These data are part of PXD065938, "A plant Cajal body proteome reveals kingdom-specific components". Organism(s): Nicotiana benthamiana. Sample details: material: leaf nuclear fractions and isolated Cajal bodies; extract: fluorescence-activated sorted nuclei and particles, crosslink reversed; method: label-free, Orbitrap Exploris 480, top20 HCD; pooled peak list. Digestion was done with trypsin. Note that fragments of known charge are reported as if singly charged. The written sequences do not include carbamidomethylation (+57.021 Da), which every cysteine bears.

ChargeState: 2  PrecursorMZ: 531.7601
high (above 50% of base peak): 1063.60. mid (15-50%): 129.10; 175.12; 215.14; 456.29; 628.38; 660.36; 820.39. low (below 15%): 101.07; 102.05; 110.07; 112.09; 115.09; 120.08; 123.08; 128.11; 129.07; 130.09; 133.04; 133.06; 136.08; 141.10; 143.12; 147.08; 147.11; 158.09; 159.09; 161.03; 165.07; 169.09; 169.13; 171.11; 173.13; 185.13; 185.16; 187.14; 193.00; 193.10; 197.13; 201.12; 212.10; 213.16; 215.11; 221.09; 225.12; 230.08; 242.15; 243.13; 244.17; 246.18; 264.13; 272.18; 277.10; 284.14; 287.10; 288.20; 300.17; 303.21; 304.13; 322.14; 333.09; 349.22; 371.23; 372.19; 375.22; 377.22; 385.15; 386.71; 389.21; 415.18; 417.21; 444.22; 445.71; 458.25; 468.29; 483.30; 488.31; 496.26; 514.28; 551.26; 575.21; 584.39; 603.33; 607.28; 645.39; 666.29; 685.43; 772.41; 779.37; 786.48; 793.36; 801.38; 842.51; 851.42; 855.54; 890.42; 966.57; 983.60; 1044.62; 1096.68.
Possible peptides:
  ELCGDLEVK	99%
Modified residues: only the fixed ones
Elemental formula: C44H75N11O17S
Theoretical neutral mass: 1061.5063 Da
Error: -0.6 ppm
Bond coverage: 7 of 8
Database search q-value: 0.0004
Observed mass: 1061.506 Da
Residues whose order the peaks leave open: E1-L2
Annotated peaks: 102.05 -> a1+, 129.10 -> y1-H2O+, 130.09 -> y1-NH3+, 133.04 -> Imm-C(cam), 147.11 -> y1+, 215.14 -> a2+, 225.12 -> b2-H2O+, 243.13 -> b2+, 246.18 -> y2+, 375.22 -> y3+, 385.15 -> b3-H2O+, 488.31 -> y4+, 575.21 -> b5+, 603.33 -> y5+, 660.36 -> y6+, 820.39 -> y7+